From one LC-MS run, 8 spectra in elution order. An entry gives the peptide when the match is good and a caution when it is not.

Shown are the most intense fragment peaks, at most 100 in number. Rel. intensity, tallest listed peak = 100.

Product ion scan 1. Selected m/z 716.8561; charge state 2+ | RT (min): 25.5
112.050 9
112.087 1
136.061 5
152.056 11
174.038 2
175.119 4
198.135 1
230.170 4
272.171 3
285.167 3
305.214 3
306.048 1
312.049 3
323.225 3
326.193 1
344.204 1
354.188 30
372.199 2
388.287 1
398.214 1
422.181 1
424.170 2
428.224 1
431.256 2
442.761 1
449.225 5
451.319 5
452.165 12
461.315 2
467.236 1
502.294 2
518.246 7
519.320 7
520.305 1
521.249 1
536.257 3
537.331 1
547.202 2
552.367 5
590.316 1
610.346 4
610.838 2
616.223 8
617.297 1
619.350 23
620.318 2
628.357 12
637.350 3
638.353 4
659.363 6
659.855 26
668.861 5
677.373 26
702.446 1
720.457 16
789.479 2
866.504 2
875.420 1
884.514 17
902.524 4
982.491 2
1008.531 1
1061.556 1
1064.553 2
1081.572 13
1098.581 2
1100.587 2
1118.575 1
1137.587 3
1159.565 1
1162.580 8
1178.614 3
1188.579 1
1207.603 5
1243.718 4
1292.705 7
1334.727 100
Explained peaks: 175.12 (y(1) +R); 422.18 (y(3) +C(cam)S); 521.25 (y(4) +V); 620.32 (y(5) +V); 461.32 (b(1) +(tmtpro)-R); 112.09 (imm R-NH3); 305.21 (intact tag)
Hits:
1. (tmtpro)-RQGS(ph)VVC(cam)SR: 90%
Chemical formula: C48[13C]7H99N18[15N]2O20PS; Bond coverage: 5 of 8; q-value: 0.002

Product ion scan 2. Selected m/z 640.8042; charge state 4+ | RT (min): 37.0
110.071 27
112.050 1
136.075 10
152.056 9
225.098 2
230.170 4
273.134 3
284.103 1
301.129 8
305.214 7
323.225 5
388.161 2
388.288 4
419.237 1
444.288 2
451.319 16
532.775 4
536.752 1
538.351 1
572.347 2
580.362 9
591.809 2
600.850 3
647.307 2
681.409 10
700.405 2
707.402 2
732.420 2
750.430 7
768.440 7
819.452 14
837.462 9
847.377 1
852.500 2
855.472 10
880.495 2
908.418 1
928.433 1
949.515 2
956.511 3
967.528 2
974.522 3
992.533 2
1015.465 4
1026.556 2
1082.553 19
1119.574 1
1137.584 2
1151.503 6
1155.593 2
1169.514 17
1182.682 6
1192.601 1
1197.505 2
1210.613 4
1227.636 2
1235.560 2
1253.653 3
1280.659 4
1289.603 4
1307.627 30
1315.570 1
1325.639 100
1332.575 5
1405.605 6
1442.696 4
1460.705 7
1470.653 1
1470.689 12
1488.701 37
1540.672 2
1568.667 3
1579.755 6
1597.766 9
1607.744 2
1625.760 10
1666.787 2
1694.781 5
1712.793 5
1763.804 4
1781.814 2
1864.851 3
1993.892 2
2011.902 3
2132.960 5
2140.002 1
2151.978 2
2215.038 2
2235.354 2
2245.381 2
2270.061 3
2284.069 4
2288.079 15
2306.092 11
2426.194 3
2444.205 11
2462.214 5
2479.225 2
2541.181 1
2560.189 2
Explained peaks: 451.32 (y(1) +K(tmtpro)); 580.36 (y(2) +E); 681.41 (y(3) +T); 768.44 (y(4) +S); 536.75 (y(6) 2+ +HS(ph)); 1235.56 (y(7) +Y); 880.50 (b(4)); 967.53 (b(5) +S); 1082.55 (b(6) +D); 1210.61 (b(7) +Q); 1325.64 (b(8) +D); 1488.70 (b(9) +Y); 1625.76 (b(10) +H); 750.43 (y(4)-H2O); 837.46 (y(5)-H3PO4); 419.24 (y(5)-H3PO4 2+); 974.52 (y(6)-H3PO4); 1137.58 (y(7)-H3PO4); 1332.58 (y(8)-H2O); 572.35 (b(2)-NH3); 700.41 (b(3)-NH3); 949.52 (b(5)-H2O); 532.78 (b(6)-H2O 2+); 1192.60 (b(7)-H2O); 1307.63 (b(8)-H2O); 1470.69 (b(9)-H2O); 1607.74 (b(10)-H2O); 1694.78 (b(11)-H3PO4); 1781.81 (b(12)-H3PO4); 2011.90 (b(14)-H3PO4); 852.50 (a(4)); 1460.71 (a(9)); 1597.77 (a(10)); 2560.19 (p); 273.13 (int YH-CO); 301.13 (int YH); 110.07 (imm H); 136.08 (imm Y); 305.21 (intact tag)
Hits:
1. (tmtpro)-RQQYSDQDYHS(ph)STEK(tmtpro): 70%
2. (tmtpro)-RQQYSDQDYHSS(ph)TEK(tmtpro): 20%
3. (tmtpro)-RQQYS(ph)DQDYHSSTEK(tmtpro): 5%

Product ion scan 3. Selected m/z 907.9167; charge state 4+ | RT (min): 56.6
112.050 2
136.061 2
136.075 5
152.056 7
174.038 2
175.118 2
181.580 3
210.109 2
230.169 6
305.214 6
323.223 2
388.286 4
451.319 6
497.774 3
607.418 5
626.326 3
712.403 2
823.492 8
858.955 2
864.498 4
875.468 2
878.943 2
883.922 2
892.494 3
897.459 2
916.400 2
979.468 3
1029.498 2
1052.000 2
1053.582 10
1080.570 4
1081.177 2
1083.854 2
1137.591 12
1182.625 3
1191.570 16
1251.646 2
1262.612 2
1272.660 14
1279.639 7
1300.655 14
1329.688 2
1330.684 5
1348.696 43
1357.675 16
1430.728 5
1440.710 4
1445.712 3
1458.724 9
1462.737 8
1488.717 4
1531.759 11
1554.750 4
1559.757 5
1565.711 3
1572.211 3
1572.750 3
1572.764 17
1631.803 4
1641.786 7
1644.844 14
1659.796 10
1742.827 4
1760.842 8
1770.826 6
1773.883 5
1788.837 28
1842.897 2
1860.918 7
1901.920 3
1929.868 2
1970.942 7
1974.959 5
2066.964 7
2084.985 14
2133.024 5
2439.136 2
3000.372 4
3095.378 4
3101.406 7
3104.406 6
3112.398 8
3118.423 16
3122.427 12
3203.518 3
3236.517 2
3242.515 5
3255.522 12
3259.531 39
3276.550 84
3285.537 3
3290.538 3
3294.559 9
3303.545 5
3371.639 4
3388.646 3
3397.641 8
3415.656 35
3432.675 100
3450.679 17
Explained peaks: 451.32 (y(1) +K(tmtpro)); 607.42 (y(2) +R); 823.49 (y(4) +SE); 1053.58 (y(6) +TE); 1182.63 (y(7) +E); 892.49 (b(5)); 1080.57 (b(7) +TS); 1137.59 (b(8) +G); 1300.66 (b(9) +Y); 1357.68 (b(10) +G); 1458.72 (b(11) +T); 1572.76 (b(12) +N); 1659.80 (b(13) +S); 1788.84 (b(14) +E); 1901.92 (b(15) +L); 1251.65 (y(8)-H3PO4); 626.33 (y(8)-H3PO4 2+); 1348.70 (y(9)-H3PO4); 1462.74 (y(10)-H3PO4); 1742.83 (y(12)-H3PO4); 712.40 (b(4)-NH3); 875.47 (b(5)-NH3); 1440.71 (b(11)-H2O); 1554.75 (b(12)-H2O); 1641.79 (b(13)-H2O); 1770.83 (b(14)-H2O); 1970.94 (b(16)-H3PO4); 2084.99 (b(17)-H3PO4); 864.50 (a(5)); 1272.66 (a(9)); 1329.69 (a(10)); 1430.73 (a(11)); 1631.80 (a(13)); 1760.84 (a(14)); 136.08 (imm Y); 305.21 (intact tag)
Hits:
1. (tmtpro)-RGPNYTSGYGTNSELS(ph)NPS(ph)ETESERK(tmtpro): 99%
Chemical formula: C133[13C]14H234N38[15N]4O60P2; Bond coverage: 15 of 25

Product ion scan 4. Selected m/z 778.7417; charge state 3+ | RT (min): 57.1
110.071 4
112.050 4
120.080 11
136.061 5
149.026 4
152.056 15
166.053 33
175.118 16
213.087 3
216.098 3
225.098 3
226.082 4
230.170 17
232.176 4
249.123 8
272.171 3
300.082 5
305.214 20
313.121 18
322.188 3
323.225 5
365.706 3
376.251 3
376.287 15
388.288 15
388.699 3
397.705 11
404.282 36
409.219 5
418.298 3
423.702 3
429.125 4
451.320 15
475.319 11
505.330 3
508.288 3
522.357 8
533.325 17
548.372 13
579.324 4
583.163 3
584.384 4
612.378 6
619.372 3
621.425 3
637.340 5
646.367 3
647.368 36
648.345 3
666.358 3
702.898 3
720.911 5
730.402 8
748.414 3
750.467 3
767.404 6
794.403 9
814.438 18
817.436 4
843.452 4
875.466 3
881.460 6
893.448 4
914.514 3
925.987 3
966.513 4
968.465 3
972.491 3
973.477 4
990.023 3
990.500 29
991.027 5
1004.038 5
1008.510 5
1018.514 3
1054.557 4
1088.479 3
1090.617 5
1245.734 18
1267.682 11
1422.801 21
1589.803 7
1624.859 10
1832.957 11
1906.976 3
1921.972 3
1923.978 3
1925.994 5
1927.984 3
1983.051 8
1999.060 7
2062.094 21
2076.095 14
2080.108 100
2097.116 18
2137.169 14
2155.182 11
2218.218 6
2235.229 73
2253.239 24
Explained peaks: 175.12 (y(1) +R); 322.19 (y(2) +F); 409.22 (y(3) +S); 508.29 (y(4) +V); 579.32 (y(5) +A); 666.36 (y(6) +S); 767.40 (y(7) +T); 1088.48 (y(10) +PGS(ph)); 404.28 (b(1) +(tmtpro)-V); 475.32 (b(2) +A); 612.38 (b(3) +H); 814.44 (b(5) +SD); 1925.99 (b(13)); 648.35 (y(6)-H2O); 893.45 (y(9)-H3PO4); 990.50 (y(10)-H3PO4); 1422.80 (y(11)-H3PO4); 1624.86 (y(13)-H3PO4); 881.46 (y(14)-H3PO4 2+); 1832.96 (y(15)-H3PO4); 914.51 (b(13)-H3PO4 2+); 376.29 (a(1)); 584.38 (a(3)); 110.07 (imm H); 120.08 (imm F); 305.21 (intact tag)
Hits:
1. (tmtpro)-VAHSDK(tmtpro)PGS(ph)TSAVSFR: 98%
Chemical formula: C86[13C]14H163N24[15N]4O33P; Bond coverage: 12 of 15; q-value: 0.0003

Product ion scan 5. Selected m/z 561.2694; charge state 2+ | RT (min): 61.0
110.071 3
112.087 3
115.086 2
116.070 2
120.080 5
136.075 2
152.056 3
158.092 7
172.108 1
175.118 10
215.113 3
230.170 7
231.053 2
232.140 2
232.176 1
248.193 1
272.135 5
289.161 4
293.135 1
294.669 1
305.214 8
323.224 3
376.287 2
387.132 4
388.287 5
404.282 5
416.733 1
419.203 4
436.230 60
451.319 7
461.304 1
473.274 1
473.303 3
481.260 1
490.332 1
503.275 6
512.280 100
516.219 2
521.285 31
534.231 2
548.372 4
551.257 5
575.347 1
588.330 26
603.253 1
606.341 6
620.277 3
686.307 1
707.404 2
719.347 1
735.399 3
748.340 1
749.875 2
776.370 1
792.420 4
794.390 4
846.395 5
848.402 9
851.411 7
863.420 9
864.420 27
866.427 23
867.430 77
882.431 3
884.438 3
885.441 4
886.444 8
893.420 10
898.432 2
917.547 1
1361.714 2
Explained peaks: 175.12 (y(1) +R); 232.14 (y(2) +G); 289.16 (y(3) +G); 436.23 (y(4) +F); 551.26 (y(5) +D); 404.28 (b(1) +(tmtpro)-V); 686.31 (b(3) +S(ph)D); 158.09 (y(1)-NH3); 215.11 (y(2)-NH3); 272.14 (y(3)-NH3); 419.20 (y(4)-NH3); 534.23 (y(5)-NH3); 620.28 (y(6)-H3PO4); 473.30 (b(2)-H3PO4); 588.33 (b(3)-H3PO4); 735.40 (b(4)-H3PO4); 792.42 (b(5)-H3PO4); 376.29 (a(1)); 512.28 (p-H3PO4 2+); 112.09 (imm R-NH3); 120.08 (imm F); 305.21 (intact tag)
Hits:
1. (tmtpro)-VS(ph)DFGGR: 99%
Chemical formula: C39[13C]7H74N11[15N]2O17P; Bond coverage: 6 of 6; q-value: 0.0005

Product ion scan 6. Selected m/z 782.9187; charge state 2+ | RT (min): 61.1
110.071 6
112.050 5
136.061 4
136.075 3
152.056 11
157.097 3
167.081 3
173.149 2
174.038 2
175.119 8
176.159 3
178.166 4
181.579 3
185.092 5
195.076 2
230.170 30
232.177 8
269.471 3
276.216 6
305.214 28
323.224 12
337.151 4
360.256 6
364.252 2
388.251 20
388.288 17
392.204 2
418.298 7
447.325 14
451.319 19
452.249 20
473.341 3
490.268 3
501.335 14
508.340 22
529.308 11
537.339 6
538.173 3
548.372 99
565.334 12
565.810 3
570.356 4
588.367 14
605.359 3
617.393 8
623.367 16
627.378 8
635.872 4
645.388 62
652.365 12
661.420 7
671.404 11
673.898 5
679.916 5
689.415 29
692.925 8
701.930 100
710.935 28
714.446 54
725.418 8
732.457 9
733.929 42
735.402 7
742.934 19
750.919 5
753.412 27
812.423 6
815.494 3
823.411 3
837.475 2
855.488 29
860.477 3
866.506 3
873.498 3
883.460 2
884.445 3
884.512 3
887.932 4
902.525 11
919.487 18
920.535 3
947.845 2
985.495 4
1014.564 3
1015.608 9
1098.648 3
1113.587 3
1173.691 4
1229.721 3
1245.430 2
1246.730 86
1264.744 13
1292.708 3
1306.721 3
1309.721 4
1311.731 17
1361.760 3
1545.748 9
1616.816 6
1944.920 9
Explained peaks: 451.32 (y(1) +K(tmtpro)); 548.37 (y(2) +P); 812.42 (y(4) +PS(ph)); 1113.59 (y(7) +IST); 452.25 (b(1) +(tmtpro)-M(ox)); 565.33 (b(2) +I); 652.37 (b(3) +S); 753.41 (b(4) +T); 617.39 (y(3)-H3PO4); 714.45 (y(4)-H3PO4); 815.49 (y(5)-H3PO4); 902.53 (y(6)-H3PO4); 1015.61 (y(7)-H3PO4); 501.34 (b(2)-CH4SO); 588.37 (b(3)-CH4SO); 689.42 (b(4)-CH4SO); 735.40 (b(4)-H2O); 919.49 (b(6)-H3PO4); 537.34 (a(2)); 725.42 (a(4)); 733.93 (p-H3PO4 2+); 750.92 (p-CH4SO 2+); 305.21 (intact tag)
Hits:
1. (tmtpro)-M(ox)ISTPS(ph)PK(tmtpro): 99%
Chemical formula: C53[13C]14H116N11[15N]4O22PS; Bond coverage: 6 of 7; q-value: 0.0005

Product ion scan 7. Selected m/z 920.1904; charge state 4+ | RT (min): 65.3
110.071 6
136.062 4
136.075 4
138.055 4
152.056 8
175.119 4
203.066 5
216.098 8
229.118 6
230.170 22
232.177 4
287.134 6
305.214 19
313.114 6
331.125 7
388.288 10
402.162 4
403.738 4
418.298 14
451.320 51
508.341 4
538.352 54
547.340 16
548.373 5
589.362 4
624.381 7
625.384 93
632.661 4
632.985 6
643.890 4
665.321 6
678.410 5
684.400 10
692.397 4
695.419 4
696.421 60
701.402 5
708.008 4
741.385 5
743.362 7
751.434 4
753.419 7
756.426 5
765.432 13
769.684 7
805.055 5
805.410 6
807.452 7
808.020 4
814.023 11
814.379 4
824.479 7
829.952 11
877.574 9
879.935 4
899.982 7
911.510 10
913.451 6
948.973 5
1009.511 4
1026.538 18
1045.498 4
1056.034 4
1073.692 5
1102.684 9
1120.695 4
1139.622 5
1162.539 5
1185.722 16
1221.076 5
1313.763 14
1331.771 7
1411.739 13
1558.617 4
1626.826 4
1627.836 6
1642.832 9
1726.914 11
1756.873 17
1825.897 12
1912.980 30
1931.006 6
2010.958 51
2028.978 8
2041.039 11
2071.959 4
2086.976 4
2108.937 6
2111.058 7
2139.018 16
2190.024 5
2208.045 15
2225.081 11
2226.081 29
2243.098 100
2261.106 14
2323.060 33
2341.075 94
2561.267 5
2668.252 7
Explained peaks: 451.32 (y(1) +K(tmtpro)); 538.35 (y(2) +S); 625.38 (y(3) +S); 696.42 (y(4) +A); 824.48 (y(5) +Q); 911.51 (y(6) +S); 1026.54 (y(7) +D); 1139.62 (y(8) +I); 418.30 (b(1) +(tmtpro)-L); 547.34 (b(2) +E); 684.40 (b(3) +H); 1627.84 (b(8)); 1756.87 (b(9) +E); 814.02 (b(15) 3+); 678.41 (y(4)-H2O); 807.45 (y(5)-NH3); 403.74 (y(5)-H2O 2+); 1009.51 (y(7)-NH3); 753.42 (b(4)-H3PO4); 1185.72 (b(5)-H3PO4); 701.40 (b(7)-H3PO4 2+); 741.39 (b(7)-H2O 2+); 765.43 (b(8)-H3PO4 2+); 805.41 (b(8)-H2O 2+); 829.95 (b(9)-H3PO4 2+); 1825.90 (b(10)-H3PO4); 913.45 (b(10)-H3PO4 2+); 948.97 (b(11)-H3PO4 2+); 1221.08 (b(16)-H3PO4 2+); 287.13 (int SQA); 313.11 (int DQS-H2O); 331.13 (int DQS); 402.16 (int ADQS); 110.07 (imm H); 305.21 (intact tag)
Hits:
1. (tmtpro)-LEHS(ph)K(tmtpro)ESQES(ph)ADQSDVIDSQASSK(tmtpro): 80%
2. (tmtpro)-LEHSK(tmtpro)ES(ph)QES(ph)ADQSDVIDSQASSK(tmtpro): 20%

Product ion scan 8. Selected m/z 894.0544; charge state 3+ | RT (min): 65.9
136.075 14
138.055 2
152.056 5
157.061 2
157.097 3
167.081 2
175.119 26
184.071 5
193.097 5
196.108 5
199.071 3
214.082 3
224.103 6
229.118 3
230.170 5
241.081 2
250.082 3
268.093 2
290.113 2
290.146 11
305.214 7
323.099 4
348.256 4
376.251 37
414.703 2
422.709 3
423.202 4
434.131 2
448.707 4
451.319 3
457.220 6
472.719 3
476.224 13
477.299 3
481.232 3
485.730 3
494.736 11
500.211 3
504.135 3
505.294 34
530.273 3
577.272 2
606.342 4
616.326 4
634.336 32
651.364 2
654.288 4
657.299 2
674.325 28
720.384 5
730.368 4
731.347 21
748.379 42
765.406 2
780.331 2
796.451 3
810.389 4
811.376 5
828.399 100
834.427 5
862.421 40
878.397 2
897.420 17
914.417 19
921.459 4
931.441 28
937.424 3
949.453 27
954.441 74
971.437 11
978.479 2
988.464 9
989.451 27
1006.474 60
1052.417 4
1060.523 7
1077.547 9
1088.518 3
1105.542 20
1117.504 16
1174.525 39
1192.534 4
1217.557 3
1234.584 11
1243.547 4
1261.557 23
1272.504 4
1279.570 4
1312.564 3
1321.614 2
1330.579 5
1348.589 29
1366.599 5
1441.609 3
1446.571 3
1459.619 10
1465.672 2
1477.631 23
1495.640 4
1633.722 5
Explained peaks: 175.12 (y(1) +R); 290.15 (y(2) +D); 476.22 (y(3) +W); 577.27 (y(4) +T); 674.33 (y(5) +P); 731.35 (y(6) +G); 828.40 (y(7) +P); 414.70 (y(7) 2+); 1052.42 (y(9) +GS(ph)); 1272.50 (y(11) +GY); 1446.57 (y(13) +SS); 376.25 (b(1) +(tmtpro)-A); 505.29 (b(2) +E); 634.34 (b(3) +E); 748.38 (b(4) +N); 862.42 (b(5) +N); 949.45 (b(6) +S); 1006.47 (b(7) +G); 1105.54 (b(8) +V); 1234.58 (b(9) +E); 1321.61 (b(10) +S); 1465.67 (b(12) +SG); 657.30 (y(5)-NH3); 810.39 (y(7)-H2O); 811.38 (y(7)-NH3); 897.42 (y(8)-H3PO4); 954.44 (y(9)-H3PO4); 1117.50 (y(10)-H3PO4); 1174.53 (y(11)-H3PO4); 1261.56 (y(12)-H3PO4); 1348.59 (y(13)-H3PO4); 1477.63 (y(14)-H3PO4); 1633.72 (y(16)-H3PO4); 616.33 (b(3)-H2O); 730.37 (b(4)-H2O); 931.44 (b(6)-H2O); 988.46 (b(7)-H2O); 989.45 (b(7)-NH3); 1088.52 (b(8)-NH3); 1217.56 (b(9)-NH3); 348.26 (a(1)); 477.30 (a(2)); 606.34 (a(3)); 720.38 (a(4)); 834.43 (a(5)); 921.46 (a(6)); 978.48 (a(7)); 1077.55 (a(8)); 157.10 (int GV); 229.12 (int VE); 500.21 (int PTWD); 654.29 (int PGPTWD); 136.08 (imm Y); 305.21 (intact tag)
Hits:
1. (tmtpro)-AEENNSGVESSGYGS(ph)PGPTWDR: 99%
Chemical formula: C103[13C]7H164N29[15N]2O45P; Bond coverage: 20 of 21; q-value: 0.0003

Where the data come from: The biological source of the sample is Mus musculus. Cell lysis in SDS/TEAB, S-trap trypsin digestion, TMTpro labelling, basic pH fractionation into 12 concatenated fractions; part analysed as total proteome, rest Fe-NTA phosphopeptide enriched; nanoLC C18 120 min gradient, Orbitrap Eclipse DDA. Recorded for this sample: material: chondrocytes; extract: phosphopeptide enriched (Fe-NTA); fraction: 02. enzyme=trypsin.